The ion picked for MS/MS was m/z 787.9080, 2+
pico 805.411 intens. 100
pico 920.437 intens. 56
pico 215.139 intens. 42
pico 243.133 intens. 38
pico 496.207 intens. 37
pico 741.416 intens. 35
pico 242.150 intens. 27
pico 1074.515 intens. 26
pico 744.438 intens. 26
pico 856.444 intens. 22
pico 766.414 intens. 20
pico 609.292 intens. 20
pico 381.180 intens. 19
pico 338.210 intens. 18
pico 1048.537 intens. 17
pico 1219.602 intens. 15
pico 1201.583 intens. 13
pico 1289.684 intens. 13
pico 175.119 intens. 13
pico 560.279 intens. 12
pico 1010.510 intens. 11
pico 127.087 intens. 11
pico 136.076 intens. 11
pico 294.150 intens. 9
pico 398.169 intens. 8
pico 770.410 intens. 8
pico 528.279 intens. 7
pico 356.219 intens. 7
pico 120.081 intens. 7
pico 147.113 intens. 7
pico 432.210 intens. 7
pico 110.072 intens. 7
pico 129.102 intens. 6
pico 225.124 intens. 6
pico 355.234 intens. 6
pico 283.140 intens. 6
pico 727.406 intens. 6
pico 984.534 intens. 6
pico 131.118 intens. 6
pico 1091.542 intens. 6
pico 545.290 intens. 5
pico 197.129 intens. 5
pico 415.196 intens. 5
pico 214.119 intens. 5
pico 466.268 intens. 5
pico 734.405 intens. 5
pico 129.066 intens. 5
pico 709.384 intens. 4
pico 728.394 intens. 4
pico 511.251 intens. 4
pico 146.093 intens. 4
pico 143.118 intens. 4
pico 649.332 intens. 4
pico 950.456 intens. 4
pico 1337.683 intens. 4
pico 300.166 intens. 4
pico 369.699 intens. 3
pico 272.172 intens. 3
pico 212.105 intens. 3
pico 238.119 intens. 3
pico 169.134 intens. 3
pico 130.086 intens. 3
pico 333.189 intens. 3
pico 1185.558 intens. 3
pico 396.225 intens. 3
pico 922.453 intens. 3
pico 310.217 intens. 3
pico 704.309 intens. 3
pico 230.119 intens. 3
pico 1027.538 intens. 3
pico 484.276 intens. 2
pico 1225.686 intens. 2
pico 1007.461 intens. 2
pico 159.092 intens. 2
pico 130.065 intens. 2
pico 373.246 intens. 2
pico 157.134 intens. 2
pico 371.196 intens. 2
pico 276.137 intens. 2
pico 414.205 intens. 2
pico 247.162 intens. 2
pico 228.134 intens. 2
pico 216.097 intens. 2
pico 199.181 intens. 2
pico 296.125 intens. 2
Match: EILQK(+43.01)DPVIDSM(+15.99)K [highly likely, 90%]
Chemical formula: C67H115N17O24S; Monoisotopic mass: 1573.8022 Da; Backbone bonds with an ion: 10 of 12; Source protein: Chaperone protein HtpG (htpG, Q9I3C5); Protein positions: 343-355; Organism: Pseudomonas aeruginosa; Neutral mass: 1573.801 Da
Fragment ions: 805.411 [y7+] | 920.437 [y8+] | 215.139 [a2+] | 243.133 [b2+] | 496.207 [y4+] | 741.416 [y7-CH4SO+] | 242.150 [internal-LQ] | 1074.515 [y9-NH3+] | 856.444 [y8-CH4SO+] | 609.292 [y5+] | 381.180 [y3+] | 338.210 [b3-H2O+] | 1219.602 [y10+] | 1201.583 [y10-H2O+] | 294.150 [y2+] | 770.410 [b6+] | 528.279 [internal-LQK(+43.01)D] | 356.219 [b3+] | 147.113 [y1+] | 432.210 [y4-CH4SO+] | 129.102 [y1-H2O+] | 225.124 [b2-H2O+] | 355.234 [internal-ILQ] | 1091.542 [y9+] | 545.290 [y5-CH4SO+] | 197.129 [internal-PV] | 415.196 [internal-QK(+43.01)D] | 466.268 [b4-H2O+] | 300.166 [internal-QK(+43.01)] | 272.172 [internal-QK(+43.01)-CO] | 169.134 [internal-PV-CO] | 130.086 [y1-NH3+] | 1027.538 [y9-CH4SO+] | 484.276 [b4+] | 276.137 [y2-H2O+]

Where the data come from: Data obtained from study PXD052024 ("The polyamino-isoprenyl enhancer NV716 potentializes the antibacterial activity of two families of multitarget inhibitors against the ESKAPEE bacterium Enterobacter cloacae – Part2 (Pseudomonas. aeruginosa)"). Biological source: Pseudomonas aeruginosa BWHPSA046. Target proteins of the cyclophostin/cyclipostin analog inhibitor probe CyC32yne were captured from a total lysate of Pseudomonas aeruginosa PAO1 by click-chemistry activity-based protein profiling. Probe-treated lysate was compared with a DMSO control lysate by label-free proteomics. Recorded for this sample: strain: PAO1; material: total cell lysate; extract: streptavidin enrichment of desthiobiotin-clicked proteins. The peptides result from digestion with trypsin. The experiment used Q Exactive Plus as its mass spectrometer. Fragment m/z values are singly charged equivalents where a charge could be assigned, and as recorded otherwise.